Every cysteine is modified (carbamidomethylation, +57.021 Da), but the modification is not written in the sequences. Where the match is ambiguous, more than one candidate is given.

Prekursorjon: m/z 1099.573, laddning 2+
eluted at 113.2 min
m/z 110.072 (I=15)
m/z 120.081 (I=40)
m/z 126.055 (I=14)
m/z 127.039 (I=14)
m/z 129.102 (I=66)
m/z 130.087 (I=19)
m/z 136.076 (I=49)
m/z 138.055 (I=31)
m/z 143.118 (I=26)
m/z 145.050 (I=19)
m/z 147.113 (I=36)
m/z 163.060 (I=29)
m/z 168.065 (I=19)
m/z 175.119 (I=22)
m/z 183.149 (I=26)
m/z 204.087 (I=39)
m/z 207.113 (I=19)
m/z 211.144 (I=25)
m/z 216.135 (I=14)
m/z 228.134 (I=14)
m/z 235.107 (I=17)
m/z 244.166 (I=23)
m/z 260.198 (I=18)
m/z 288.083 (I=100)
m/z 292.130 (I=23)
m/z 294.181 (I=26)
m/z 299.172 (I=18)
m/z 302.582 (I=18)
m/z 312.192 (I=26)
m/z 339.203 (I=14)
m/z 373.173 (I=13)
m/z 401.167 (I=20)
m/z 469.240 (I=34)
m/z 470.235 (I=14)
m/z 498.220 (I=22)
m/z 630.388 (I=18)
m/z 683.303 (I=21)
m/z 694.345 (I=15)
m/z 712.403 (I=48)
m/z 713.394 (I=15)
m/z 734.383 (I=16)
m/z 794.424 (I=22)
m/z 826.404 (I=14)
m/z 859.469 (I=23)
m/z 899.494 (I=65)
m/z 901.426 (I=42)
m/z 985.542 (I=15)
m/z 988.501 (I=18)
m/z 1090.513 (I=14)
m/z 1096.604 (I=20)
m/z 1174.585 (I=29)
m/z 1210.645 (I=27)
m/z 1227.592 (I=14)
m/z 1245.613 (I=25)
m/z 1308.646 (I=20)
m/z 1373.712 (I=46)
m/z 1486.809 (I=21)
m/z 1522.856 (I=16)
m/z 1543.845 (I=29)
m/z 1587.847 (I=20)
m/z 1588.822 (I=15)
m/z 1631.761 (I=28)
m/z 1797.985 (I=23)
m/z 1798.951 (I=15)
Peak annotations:
147.11 → y1 +K
260.20 → y2 +I
630.39 → y6
1096.60 → y10
1210.65 → y11 +N
1373.71 → y12 +Y
1486.81 → y13 +L
1587.85 → y14 +T
794.42 → y14++
1797.99 → y16 +PL
899.49 → y16++
288.08 → b3 +DGD
401.17 → b4 +L
498.22 → b5 +P
988.50 → b9
129.10 → y1-H2O
130.09 → y1-NH3
694.35 → b7-H2O
373.17 → a4
294.18 → internal-PLT-H2O
312.19 → internal-PLT
110.07 → immonium H
136.08 → immonium Y
Proposed peptide: DGDLPLTLYNSHEILADAIK (very strong, 99%)
Chemical formula: C98H156N24O33
Theoretical neutral mass: 2197.1267 Da
Bond coverage: 11 of 19
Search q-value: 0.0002
Protein: Glucose-methanol-choline oxidoreductase N-terminal domain-containing protein (GEV33_010676, A0A8J6HCG2)
Organism: Tenebrio molitor
Neutral mass: 2197.131 Da
Order not shown by the fragments: D1-D3, S11-I14, L15-A18
Probably mixed in: AYGFDGLDLAWEFPENKPK/2 at m/z 1099.03, with b2 235.11, y2 244.17, b3 292.13, y6 712.40, y7 859.47, y9 1174.59

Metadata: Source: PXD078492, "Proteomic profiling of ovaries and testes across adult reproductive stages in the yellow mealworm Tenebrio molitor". The origin of the sample is Tenebrio molitor. Gonad proteins digested to peptides; EASY-nLC 1200 with C18 trap and 15 cm analytical column, 120-min gradient, Q Exactive HF, data-dependent acquisition. Conditions of this sample: material: ovary; time: 1 days post-eclosion. Proteolytic enzyme: trypsin. Spectra were recorded on Q Exactive HF using HCD fragmentation.